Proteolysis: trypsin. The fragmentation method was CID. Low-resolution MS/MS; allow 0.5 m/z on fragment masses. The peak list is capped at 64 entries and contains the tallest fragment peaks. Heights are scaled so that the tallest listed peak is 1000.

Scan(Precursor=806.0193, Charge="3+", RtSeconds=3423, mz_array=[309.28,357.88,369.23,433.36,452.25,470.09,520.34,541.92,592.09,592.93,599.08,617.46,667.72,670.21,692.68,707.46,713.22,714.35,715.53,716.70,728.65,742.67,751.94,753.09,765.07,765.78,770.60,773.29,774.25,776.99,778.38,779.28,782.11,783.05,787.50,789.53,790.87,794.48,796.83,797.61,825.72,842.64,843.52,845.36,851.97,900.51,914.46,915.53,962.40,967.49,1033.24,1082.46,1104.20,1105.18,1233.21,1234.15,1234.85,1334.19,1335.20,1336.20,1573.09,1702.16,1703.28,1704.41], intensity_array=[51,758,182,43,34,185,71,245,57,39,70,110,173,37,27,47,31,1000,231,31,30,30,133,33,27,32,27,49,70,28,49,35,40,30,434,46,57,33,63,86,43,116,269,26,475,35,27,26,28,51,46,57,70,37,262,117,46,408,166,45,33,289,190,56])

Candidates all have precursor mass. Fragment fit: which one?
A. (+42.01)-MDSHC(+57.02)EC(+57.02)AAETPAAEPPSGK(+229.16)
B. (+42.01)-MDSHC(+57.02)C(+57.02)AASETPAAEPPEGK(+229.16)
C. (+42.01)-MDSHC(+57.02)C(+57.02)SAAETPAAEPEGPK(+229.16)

A: (+42.01)-MDSHC(+57.02)EC(+57.02)AAETPAAEPPSGK(+229.16).

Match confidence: 99%
Assignments: 309.28 (y4++), 357.88 (y5++ or b3-H2O+), 433.36 (y2+), 520.34 (y3+), 541.92 (y9++), 617.46 (y4+ or b10++), 667.72 (b11++), 714.35 (y5+), 715.53 (y5+ iso1), 751.94 (b13++), 787.50 (b14++), 842.64 (b15-H2O++), 843.52 (y6+), 851.97 (b15++), 900.51 (b16++), 914.46 (y7+), 967.49 (y8-H2O+), 1033.24 (b8+), 1082.46 (y9+), 1104.20 (b9+), 1105.18 (b9+ iso1), 1233.21 (b10+), 1234.15 (b10+ iso1), 1334.19 (b11+), 1335.20 (b11+ iso1)